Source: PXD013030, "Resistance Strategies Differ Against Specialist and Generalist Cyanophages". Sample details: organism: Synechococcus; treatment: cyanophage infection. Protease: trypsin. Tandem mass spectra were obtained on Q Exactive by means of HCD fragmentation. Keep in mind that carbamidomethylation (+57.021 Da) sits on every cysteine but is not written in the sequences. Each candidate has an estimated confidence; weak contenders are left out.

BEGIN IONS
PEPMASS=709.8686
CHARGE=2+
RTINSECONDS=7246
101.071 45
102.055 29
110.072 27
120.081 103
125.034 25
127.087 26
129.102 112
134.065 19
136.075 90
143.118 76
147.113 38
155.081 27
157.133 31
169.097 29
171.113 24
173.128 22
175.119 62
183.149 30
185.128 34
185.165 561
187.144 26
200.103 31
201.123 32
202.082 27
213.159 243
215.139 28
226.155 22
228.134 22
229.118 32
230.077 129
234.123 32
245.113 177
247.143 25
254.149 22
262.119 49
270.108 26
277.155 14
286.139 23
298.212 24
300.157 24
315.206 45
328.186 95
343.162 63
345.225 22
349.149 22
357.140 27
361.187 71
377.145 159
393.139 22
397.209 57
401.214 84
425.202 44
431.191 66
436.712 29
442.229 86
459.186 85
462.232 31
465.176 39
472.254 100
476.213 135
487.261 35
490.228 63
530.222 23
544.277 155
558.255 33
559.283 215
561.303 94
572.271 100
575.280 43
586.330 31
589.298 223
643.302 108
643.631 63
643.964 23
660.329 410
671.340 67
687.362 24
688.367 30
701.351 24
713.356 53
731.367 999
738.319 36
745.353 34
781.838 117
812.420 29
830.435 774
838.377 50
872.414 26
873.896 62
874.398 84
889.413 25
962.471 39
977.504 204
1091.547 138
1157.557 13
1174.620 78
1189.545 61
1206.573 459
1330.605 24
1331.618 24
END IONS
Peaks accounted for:
  245.113 y2
  401.214 y3
  472.254 y4
  559.283 y5
  660.329 y6
  731.367 y7
  830.435 y8
  977.504 y9
  1091.547 y10
  1206.573 y11
  213.159 b2
  328.186 b3
  442.229 b4
  589.298 b5
  688.367 b6
  1174.620 b11
  643.302 y6-NH3
  713.356 y7-H2O
  812.420 y8-H2O
  1189.545 y11-NH3
  425.202 b4-NH3
  572.271 b5-NH3
  671.340 b6-NH3
  185.165 a2
  561.303 a5
  701.351 precursor-NH3++
  143.118 int VA-CO
  171.113 int VA
  201.123 int ID-CO
  202.082 int DN-CO
  229.118 int ID
  230.077 int DN
  234.123 int NF-CO
  247.143 int FV
  262.119 int NF
  343.162 int IDN
  361.187 int NFV
  377.145 int DNF
  476.213 int DNFV
  490.228 int IDNF
  102.055 E immonium
  120.081 F immonium
Best match: VIDNFVATSARPE, 99%
Calculated mass: 1417.7201 Da | Backbone bonds with an ion: 10 of 12 | Neutral mass: 1417.723 Da | Termini: one end was not made by the enzyme